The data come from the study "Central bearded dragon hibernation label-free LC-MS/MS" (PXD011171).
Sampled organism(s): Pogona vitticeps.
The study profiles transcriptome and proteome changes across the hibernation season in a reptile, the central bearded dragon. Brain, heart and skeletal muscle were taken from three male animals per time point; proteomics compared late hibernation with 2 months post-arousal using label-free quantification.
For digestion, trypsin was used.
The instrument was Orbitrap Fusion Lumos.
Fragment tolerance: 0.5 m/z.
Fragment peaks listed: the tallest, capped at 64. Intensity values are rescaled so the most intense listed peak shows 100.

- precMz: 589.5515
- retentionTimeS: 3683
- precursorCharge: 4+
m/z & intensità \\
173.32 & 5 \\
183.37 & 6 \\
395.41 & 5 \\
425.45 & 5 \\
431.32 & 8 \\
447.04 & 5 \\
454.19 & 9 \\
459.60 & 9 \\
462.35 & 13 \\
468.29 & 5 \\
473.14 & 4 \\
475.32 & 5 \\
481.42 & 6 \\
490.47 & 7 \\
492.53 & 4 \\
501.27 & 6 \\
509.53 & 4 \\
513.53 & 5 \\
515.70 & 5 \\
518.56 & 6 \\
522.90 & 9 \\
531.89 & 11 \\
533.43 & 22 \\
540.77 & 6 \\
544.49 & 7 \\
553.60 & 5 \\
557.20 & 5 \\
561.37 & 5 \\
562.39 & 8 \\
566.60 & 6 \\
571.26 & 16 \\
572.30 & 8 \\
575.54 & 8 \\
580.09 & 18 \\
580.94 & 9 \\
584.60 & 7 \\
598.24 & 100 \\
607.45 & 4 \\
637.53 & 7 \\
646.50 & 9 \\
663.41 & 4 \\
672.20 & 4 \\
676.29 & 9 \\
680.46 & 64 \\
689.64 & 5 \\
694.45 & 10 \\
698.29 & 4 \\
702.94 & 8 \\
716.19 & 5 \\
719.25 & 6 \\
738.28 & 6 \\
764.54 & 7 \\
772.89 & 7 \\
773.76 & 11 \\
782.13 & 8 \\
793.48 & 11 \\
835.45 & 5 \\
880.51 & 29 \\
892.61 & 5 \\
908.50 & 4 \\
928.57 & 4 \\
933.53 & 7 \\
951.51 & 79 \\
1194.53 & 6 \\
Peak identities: 598.24 b11^2, 951.51 y8, 680.46 y5, 880.51 y7, 533.43 y4, 580.09 b5, 462.35 y3, 531.89 b10-18^2, 793.48 y6, 580.94 b5 iso1, 646.50 b12^2, 676.29 b6-18, 702.94 b13^2, 782.13 b15^2, 431.32 b12^3, 562.39 b5-18, 933.53 y8-18, 490.47 b9^2, 1194.53 b11, 540.77 b10^2, 892.61 b8, 663.41 y5-17
Proposed sequence: EHQKGNPTSTNPIASIFAWTR
Confidence in the match: 0.99
Theoretical neutral mass: 2354.1767 Da
Mass error: +0.1 ppm
Taxon: Pogona vitticeps
Neutral mass: 2354.177 Da